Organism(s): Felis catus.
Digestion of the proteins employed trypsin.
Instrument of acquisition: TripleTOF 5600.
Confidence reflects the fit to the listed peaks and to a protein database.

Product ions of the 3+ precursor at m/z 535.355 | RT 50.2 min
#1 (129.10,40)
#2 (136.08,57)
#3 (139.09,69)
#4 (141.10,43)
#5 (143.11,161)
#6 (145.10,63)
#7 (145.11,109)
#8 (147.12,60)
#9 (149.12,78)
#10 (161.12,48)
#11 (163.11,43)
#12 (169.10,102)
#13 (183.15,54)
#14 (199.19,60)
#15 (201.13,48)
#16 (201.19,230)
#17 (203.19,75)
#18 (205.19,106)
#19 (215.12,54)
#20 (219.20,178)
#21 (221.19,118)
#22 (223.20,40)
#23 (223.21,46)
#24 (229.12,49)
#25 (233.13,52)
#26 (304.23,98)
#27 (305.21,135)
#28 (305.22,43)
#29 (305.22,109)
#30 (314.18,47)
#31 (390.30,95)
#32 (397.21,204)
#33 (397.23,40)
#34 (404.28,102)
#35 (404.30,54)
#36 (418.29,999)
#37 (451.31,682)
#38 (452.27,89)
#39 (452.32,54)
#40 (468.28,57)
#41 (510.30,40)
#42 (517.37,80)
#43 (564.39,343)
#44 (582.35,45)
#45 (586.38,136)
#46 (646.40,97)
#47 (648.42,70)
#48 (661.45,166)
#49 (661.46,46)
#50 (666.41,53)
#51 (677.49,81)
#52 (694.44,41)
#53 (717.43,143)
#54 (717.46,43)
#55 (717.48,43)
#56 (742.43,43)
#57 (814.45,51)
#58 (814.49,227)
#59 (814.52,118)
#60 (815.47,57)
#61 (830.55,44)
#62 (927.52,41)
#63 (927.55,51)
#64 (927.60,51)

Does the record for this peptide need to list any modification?
Yes. Present: an iTRAQ 8-plex tag on the N-terminus and an iTRAQ 8-plex tag on K9.

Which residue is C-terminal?
Lysine, i.e. K.

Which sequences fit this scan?
(itraq8)-IPALDLLIK(itraq8)
Chance of being right: 0.99
Next best: none

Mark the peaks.
390.30 (a1), 418.29 (b1), 451.31 (y1), 564.39 (y2), 586.38 (b3), 677.49 (y3), 814.49 (b5), 927.55 (b6)

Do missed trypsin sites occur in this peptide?
No, none.

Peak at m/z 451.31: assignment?
That's y1 at m/z 451.31, in other words the last residue (K), charge 1+.